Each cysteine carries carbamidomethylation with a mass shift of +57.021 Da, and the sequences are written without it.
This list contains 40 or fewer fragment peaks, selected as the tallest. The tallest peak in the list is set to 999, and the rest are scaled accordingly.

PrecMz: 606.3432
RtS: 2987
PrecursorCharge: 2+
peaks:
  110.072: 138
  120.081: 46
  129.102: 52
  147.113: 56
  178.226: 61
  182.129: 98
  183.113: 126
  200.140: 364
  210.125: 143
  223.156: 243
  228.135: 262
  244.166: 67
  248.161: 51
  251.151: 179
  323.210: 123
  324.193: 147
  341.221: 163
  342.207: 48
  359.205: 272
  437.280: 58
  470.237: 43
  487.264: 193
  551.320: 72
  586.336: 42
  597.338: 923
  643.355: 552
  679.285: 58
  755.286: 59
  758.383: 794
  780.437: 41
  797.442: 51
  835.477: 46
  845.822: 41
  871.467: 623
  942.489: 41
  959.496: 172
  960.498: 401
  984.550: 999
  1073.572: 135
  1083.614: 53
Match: QVLLN[+0.9840]GVQPSR
Posterior probability: 0.99
Molecular formula: C52H90N16O17
Calculated mass: 1210.6670 Da
Precursor error: +4.0 ppm
Explained intensity: 74%
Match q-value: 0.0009
Observed mass: 1210.672 Da
Marked peaks: a(2)+ 200.140, b(2)-H2O+ 210.125, b(2)+ 228.135, b(3)-H2O+ 323.210, b(3)-NH3+ 324.193, b(3)+ 341.221, internal LLN[+0.9840] 342.207, y(3)+ 359.205, b(4)-NH3+ 437.280, y(4)-NH3+ 470.237, y(4)+ 487.264, b(5)-H2O+ 551.320, y(5)+ 586.336, precursor-H2O++ 597.338, y(6)+ 643.355, y(7)+ 758.383, b(8)-H2O+ 835.477, y(8)+ 871.467, y(9)+ 984.550, y(10)+ 1083.614

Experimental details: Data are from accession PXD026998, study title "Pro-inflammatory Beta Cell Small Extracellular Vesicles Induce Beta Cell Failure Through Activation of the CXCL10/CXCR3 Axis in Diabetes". The biological material was derived from Mus musculus. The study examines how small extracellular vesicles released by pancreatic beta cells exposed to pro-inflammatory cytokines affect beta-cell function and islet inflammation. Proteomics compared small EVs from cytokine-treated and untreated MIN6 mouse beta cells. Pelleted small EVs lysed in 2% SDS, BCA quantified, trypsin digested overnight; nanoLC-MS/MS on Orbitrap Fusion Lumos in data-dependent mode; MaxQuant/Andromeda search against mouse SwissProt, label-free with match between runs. Sample details: strain: MIN6; material: small extracellular vesicles from beta cells; treatment: pro-inflammatory cytokines. Protease for the digest: trypsin. Fragmentation by HCD; spectra measured on Orbitrap Fusion Lumos.